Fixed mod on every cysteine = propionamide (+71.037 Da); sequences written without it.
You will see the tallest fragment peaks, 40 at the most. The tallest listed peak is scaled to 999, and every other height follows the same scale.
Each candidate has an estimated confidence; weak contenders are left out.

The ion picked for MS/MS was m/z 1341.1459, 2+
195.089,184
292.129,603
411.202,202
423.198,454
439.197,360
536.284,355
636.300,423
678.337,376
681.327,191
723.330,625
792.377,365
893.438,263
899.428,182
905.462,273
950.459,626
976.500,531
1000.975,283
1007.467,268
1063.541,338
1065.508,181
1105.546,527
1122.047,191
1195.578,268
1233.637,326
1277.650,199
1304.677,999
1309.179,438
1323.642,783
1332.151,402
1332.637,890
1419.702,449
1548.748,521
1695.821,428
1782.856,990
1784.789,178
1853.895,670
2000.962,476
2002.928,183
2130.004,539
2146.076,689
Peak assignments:
- 678.337: y5
- 792.377: y6 +N
- 905.462: y7 +L
- 976.500: y8 +A
- 1105.546: y9 +E
- 1233.637: y10 +K
- 1304.677: y11 +A
- 1419.702: y12 +D
- 1548.748: y13 +E
- 1695.821: y14 +F
- 1782.856: y15 +S
- 1853.895: y16 +A
- 2000.962: y17 +F
- 1000.975: y17²⁺
- 2130.004: y18 +E
- 1065.508: y18²⁺
- 1122.047: y19²⁺ +I
- 1195.578: y20²⁺ +F
- 292.129: b3 +GYA
- 439.197: b4 +F
- 681.327: b6 +IE
- 899.428: b8 +FA
- 411.202: a4
- 1332.151: precursor-H2O²⁺
- 1332.637: precursor-NH3²⁺
Interpretation: GYAFIEFASFEDAKEALNSCNKR
Match confidence: 99%
Formula: C119H177N31O38S
Calculated mass: 2680.2592 Da
Intensity explained: 65%
Cleavages seen: 16 of 22
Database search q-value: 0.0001
Source protein: Nucleolin (NCL, P19338)
Protein's organism: Homo sapiens
Precursor neutral mass: 2680.277 Da
Residues the ladder does not order: G1-A3, S19-R23

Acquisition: Biological source: Homo sapiens. Conditions of this sample: material: anti-Flag immunoprecipitate from whole-cell lysate; extract: Flag affinity pull-down, SDS-PAGE gel bands. Peptides were produced with trypsin as the protease. Tandem mass spectra were obtained on Q Exactive HF by means of HCD fragmentation.